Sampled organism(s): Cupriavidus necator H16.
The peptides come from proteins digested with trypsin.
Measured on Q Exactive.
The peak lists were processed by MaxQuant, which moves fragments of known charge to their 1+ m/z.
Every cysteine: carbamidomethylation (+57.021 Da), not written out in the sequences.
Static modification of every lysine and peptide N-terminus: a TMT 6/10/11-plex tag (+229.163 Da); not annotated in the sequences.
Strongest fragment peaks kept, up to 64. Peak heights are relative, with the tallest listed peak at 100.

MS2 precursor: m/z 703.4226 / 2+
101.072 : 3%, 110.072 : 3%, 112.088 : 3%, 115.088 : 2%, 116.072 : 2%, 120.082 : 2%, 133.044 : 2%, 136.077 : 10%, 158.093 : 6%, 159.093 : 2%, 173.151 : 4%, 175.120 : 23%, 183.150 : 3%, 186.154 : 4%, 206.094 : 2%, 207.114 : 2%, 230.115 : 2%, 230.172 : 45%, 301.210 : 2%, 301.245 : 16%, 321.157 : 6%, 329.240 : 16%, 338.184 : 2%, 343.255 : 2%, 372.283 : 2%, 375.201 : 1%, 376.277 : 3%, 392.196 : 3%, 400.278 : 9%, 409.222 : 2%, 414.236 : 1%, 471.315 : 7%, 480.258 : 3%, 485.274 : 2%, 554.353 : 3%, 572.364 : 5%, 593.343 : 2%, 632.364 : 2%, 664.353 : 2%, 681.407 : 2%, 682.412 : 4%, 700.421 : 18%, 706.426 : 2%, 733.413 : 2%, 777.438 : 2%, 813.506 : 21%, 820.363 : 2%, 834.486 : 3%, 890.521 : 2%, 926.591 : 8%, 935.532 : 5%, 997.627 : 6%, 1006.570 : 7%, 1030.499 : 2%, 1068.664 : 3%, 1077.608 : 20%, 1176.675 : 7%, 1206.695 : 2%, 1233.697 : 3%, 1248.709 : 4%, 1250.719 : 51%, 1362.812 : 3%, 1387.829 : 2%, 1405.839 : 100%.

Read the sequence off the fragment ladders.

The precursor's neutral mass is 1404.831 Da, given m/z 703.4226 and charge 2+.

The y-ion series, read from the C-terminus, with a start of 19.018 (water plus a proton):
y1 175.120: +156.102 = R
y2 338.184: +163.064 = Y
y3 409.222: +71.038 = A
y4 480.258: +71.036 = A
y5 593.343: +113.085 = L/I
y6 706.426: +113.083 = L/I
y7 834.486: +128.060 = Q
y8 935.532: +101.046 = T
y9 1006.570: +71.038 = A
y10 1077.608: +71.038 = A
Step from the last y ion to MH+: 328.23 = V with the terminal +229.16

Beginning at a proton (1.007), read the b ions from the N-terminus:
b1 329.240: +328.233 = V with the terminal +229.16
b2 400.278: +71.038 = A
b3 471.315: +71.037 = A
b4 572.364: +101.049 = T
b5 700.421: +128.057 = Q
b6 813.506: +113.085 = L/I
b7 926.591: +113.085 = L/I
b8 997.627: +71.036 = A
b9 1068.664: +71.037 = A
(MH+ - H2O) less the final b ion: 319.16 = a gap that could be R + Y

The spectrum is assigned to VAATQLIAAYR, calculated mass 1404.829 Da. Caveat: nothing in these steps tells L from I.

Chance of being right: 99%
Fragment ions:
1405.84,precursor
230.17,intact tag
175.12,y1
813.51,b6
1077.61,y10
700.42,b5
329.24,b1
301.25,a1
136.08,Imm-Y
400.28,b2
926.59,b7
471.32,b3
1006.57,y9
997.63,b8
158.09,y1-NH3
321.16,y2-NH3
935.53,y8
572.36,b4
682.41,b5-H2O
1068.66,b9
112.09,Imm-R-NH3
480.26,y4
554.35,b4-H2O
101.07,Imm-Q
834.49,y7
392.20,y3-NH3
706.43,y6
593.34,y5
230.12,int(TQ)
409.22,y3
338.18,y2
372.28,a2
414.24,int(ATQL)